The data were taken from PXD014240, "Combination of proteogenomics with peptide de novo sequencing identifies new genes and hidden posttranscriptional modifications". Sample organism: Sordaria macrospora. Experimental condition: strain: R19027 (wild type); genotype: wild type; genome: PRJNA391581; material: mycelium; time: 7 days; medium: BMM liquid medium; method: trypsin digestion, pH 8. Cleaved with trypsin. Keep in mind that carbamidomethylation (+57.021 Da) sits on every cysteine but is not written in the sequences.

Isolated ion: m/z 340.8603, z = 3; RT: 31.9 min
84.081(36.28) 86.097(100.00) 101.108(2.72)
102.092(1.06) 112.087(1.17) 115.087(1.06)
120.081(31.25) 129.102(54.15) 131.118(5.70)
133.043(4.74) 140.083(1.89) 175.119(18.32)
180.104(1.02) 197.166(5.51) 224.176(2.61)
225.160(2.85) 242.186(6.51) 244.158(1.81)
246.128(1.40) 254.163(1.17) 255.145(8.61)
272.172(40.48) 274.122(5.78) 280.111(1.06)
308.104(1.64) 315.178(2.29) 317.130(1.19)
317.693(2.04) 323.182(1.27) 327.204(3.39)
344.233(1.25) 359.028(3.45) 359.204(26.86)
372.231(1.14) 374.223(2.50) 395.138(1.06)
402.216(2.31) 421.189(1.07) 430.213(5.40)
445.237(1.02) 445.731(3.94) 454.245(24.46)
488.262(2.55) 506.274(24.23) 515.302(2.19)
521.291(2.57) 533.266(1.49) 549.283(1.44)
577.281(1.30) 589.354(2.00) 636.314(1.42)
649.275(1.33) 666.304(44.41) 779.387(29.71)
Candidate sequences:
1. IKLCFSPR | 0.99
Theoretical neutral mass: 1019.5586 Da | Intensity explained: 81% | Backbone bonds with an ion: 7 of 7 | Protein match: UBC core domain-containing protein (SMACR_04345, A0A8S9A0L8) | Observed mass: 1019.559 Da
Fragment matches: {"imm(K-NH3)": 84.08, "imm(L/I)": 86.10, "imm(K)": 101.11, "imm(R-NH3)": 112.09, "imm(F)": 120.08, "imm(C(cam))": 133.04, "y1+": 175.12, "y3++": 180.10, "b2-H2O+": 224.18, "b2-NH3+": 225.16, "b2+": 242.19, "int(LC-CO)": 246.13, "y2-H2O+": 254.16, "y2-NH3+": 255.15, "y2+": 272.17, "int(LC)": 274.12, "int(CF-CO)": 280.11, "int(CF)": 308.10, "y3+": 359.20, "int(CFS)": 395.14, "int(KLC)": 402.22, "int(LCF)": 421.19, "y7-H2O++": 445.24, "y7-NH3++": 445.73, "y7++": 454.25, "y4-H2O+": 488.26, "y4+": 506.27, "b4+": 515.30, "int(KLCF)": 549.28, "y5-NH3+": 649.28, "y5+": 666.30, "y6+": 779.39}